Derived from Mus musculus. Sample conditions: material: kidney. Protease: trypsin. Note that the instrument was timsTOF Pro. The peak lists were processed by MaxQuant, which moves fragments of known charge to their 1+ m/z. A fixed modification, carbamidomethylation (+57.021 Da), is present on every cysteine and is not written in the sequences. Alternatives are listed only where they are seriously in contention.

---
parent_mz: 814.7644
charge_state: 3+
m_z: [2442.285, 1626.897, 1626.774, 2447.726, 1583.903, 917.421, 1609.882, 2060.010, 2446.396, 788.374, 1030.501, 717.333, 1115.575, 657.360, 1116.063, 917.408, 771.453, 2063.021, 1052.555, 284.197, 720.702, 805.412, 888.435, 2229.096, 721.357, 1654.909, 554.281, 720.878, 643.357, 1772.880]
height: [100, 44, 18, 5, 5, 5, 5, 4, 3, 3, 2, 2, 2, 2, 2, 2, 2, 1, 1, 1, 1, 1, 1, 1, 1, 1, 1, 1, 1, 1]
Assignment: LVAVSK(lac)TKPADMVIEAYGHGQR
Match confidence: 35%
Other contenders: anything else (65%)
Measured neutral mass: 2441.271 Da
Peak identities:
- 284.197: b3
- 554.281: y5
- 657.360: b12(2+)
- 717.333: y6
- 771.453: b7
- 788.374: y7
- 917.421: y8
- 1030.501: y9
- 1115.575: y20(2+)
- 1654.909: b15
- 1772.880: y16
- 2060.010: y18
- 2442.285: precursor